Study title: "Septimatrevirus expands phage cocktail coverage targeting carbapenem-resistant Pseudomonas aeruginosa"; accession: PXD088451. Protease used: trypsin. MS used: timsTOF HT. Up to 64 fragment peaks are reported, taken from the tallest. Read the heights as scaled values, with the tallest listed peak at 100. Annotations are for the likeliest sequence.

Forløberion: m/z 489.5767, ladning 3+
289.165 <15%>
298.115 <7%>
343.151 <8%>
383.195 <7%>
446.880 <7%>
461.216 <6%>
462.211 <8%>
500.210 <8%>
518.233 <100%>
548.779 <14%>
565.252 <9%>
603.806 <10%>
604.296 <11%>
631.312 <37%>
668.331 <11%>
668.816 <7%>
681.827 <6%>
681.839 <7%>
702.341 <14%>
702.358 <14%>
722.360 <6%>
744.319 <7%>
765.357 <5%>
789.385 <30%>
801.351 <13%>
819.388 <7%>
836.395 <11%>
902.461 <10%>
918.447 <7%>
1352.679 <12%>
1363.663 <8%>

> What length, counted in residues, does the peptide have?
14 residues long.

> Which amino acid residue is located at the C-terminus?
Arginine, symbol R.

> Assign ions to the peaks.
y2 (289.165); y4 (461.216); y5 (518.233); y11^2 (548.779); b5 (565.252); y12-H2O^2 (603.806); y12-NH3^2 (604.296); y6 (631.312); y13-NH3^2 (668.331); y7 (702.358); b7 (765.357); y8 (789.385); b8-NH3 (819.388); b8 (836.395); y9 (902.461); y13 (1352.679)

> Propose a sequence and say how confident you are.
NQQGHLSALGGDNR
Match probability: 0.99

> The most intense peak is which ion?
It is y5 at m/z 518.233: the last 5 residues (GGDNR), charge 1+.

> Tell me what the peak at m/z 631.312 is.
At m/z 631.312 the ion is y6, which denotes the last 6 residues (LGGDNR), charge 1+.

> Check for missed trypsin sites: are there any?
No, none.